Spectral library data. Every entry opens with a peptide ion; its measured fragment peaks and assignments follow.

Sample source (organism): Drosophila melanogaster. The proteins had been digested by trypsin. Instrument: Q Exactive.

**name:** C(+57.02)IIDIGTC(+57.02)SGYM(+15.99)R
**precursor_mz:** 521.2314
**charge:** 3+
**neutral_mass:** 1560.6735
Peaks
• 110.072=11.4
• 112.112=8.9
• 113.071=11.6
• 116.017=6.4
• 129.102=24.0
• 130.087=10.2
• 133.043=45.3 a1
• 136.076=26.1 Y immonium
• 141.066=7.5
• 143.118=9.9
• 147.113=15.2
• 155.118=8.5
• 157.061=4.8
• 161.038=9.4
• 169.134=31.4
• 173.129=6.5
• 175.119=13.7 y1
• 183.113=10.8
• 185.129=5.4
• 197.129=29.1
• 201.124=23.4
• 229.100=8.2
• 229.119=13.2
• 239.154=20.9
• 246.127=100.0 a2
• 254.150=21.9
• 274.122=43.8 b2
• 299.062=23.6
• 322.153=6.1 y2
• 342.203=5.7 internal IID
• 351.204=8.8
• 363.189=12.0
• 387.205=13.7 b3
• 395.235=11.2
• 417.033=4.6
• 421.220=6.2 y3-CH4SO
• 434.241=4.7
• 464.264=11.4
• 465.187=7.0 y8-H2O^2+
• 476.273=8.4
• 478.240=30.6 y4-CH4SO
• 502.235=51.3 b4
• 542.242=28.4 y4
• 547.325=5.5
• 565.273=68.1 y5-CH4SO
• 577.319=29.3
• 601.111=23.2
• 615.314=10.2 b5
• 629.270=58.0 y5
• 632.335=13.0
• 673.341=5.2
• 690.401=18.3
• 725.301=29.5 y6-CH4SO
• 787.457=61.9
• 789.304=8.0 y6
• 789.454=5.2
• 844.480=49.1
• 846.485=14.2
• 853.425=7.7
• 865.363=16.6
• 927.503=38.3
• 929.353=7.1 y8-H2O
• 929.519=6.4
• 930.364=13.9
Conf.: 0.99

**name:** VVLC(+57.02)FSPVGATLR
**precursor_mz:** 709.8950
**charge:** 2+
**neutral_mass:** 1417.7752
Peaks
• 101.072=2.0
• 102.651=1.5
• 110.071=3.3
• 120.081=11.4 F immonium
• 124.863=1.6
• 129.102=2.2
• 131.118=10.4
• 133.043=4.2 C(cam) immonium
• 136.076=7.2
• 147.113=2.8
• 157.133=1.8
• 171.149=37.7 a2
• 175.119=8.8 y1
• 185.166=4.2
• 199.144=43.8 b2
• 246.126=2.8 internal LC(+57.02)-CO
• 257.096=4.1
• 274.122=28.3 internal LC(+57.02)
• 280.112=3.4 internal C(+57.02)F-CO
• 308.106=3.6 internal C(+57.02)F
• 312.228=10.5 b3
• 329.253=4.7
• 359.177=2.4
• 381.249=3.3
• 389.250=4.1 y3
• 395.139=5.2 internal C(+57.02)FS
• 517.308=10.8 y5
• 554.787=2.7
• 696.408=3.3 y7-NH3
• 713.315=2.9
• 713.429=90.2 y7
• 800.461=94.4 y8
• 853.332=3.2
• 947.531=100.0 y9
• 1107.558=68.7 y10
• 1220.650=32.6 y11
• 1263.164=3.9
Conf.: 0.99

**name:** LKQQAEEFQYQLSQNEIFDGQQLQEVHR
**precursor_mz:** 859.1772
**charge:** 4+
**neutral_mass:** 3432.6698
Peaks
• 101.070=25.2 Q immonium
• 102.055=5.1 E immonium
• 120.081=36.0 F immonium
• 129.102=34.9
• 136.076=32.9 Y immonium
• 175.120=24.8 y1
• 181.098=6.2
• 187.108=9.1
• 197.128=6.5
• 213.160=5.8
• 216.098=14.5 internal SQ
• 244.093=14.9 internal NE
• 276.133=5.2 internal FQ
• 286.176=31.3
• 292.130=10.1 internal QY
• 312.177=23.1 y2
• 357.176=8.2 internal NEI
• 399.260=18.4
• 411.246=8.7 y3
• 456.257=36.6 internal KQQA
• 459.182=10.6 internal SQNE
• 498.326=5.3
• 540.287=7.3 y4
• 605.298=6.6 y10^2+
• 663.342=7.4
• 668.343=19.3 y5
• 678.834=20.7 y11^2+
• 697.336=6.5 b11^2+
• 698.377=7.8 b6
• 735.379=7.2 y12^2+
• 781.432=9.1 y6
• 797.378=10.4
• 827.422=11.8 b7
• 849.892=5.6
• 856.912=18.2 y14^2+
• 890.402=5.2
• 909.484=8.2 y7
• 912.428=17.4 y15-NH3^2+
• 955.954=7.4 y16-NH3^2+
• 965.452=8.2
• 965.968=8.9
• 974.485=13.9 b8
• 975.460=5.5
• 984.431=13.0
• 1012.492=7.3 y17-NH3^2+
• 1021.007=24.9 y17^2+
• 1021.496=20.4
• 1076.524=14.3 y18-NH3^2+
• 1077.510=8.0
• 1085.534=15.7 b9-NH3
• 1094.561=28.6 y9
• 1102.546=12.6 b9
• 1209.582=25.9 y10
• 1217.583=8.7
• 1218.596=100.0
• 1265.606=14.2 b10
• 1356.661=24.7 y11
• 1357.645=16.0
• 1469.753=6.3 y12
• 1927.936=74.4 y16
• 1966.581=6.1
• 2118.066=6.2
• 2332.115=17.2 y19
• 3372.260=7.8
Conf.: 0.99

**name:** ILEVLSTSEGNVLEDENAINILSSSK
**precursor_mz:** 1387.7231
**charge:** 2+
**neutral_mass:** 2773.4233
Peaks
• 116.194=7.2
• 199.180=27.2 a2
• 209.746=8.4
• 227.175=37.6 b2
• 234.145=11.2 y2
• 243.132=13.5 internal LE
• 265.858=7.4
• 316.452=7.6
• 321.176=29.2 y3
• 342.201=50.4 internal LEV
• 347.926=8.5
• 356.219=60.0 b3
• 364.480=8.9
• 408.210=100.0 y4
• 427.291=25.6 a4
• 455.284=64.5 b4
• 503.278=9.5 y5-H2O
• 521.295=90.0 y5
• 524.309=15.5
• 526.286=16.2
• 568.371=13.7 b5
• 625.356=10.1
• 634.377=37.0 y6
• 748.422=94.7 y7
• 861.497=38.0 y8
• 932.518=11.7
• 958.127=11.9
• 1058.475=12.2
• 1242.636=21.0 b12
• 1290.642=21.6 y12
• 1352.938=13.2
• 1356.056=17.8
• 1419.688=13.0 y13
• 1420.703=17.4 y13 isotope
• 1532.742=76.8
• 2422.451=16.5
• 2553.592=21.0
Conf.: 0.99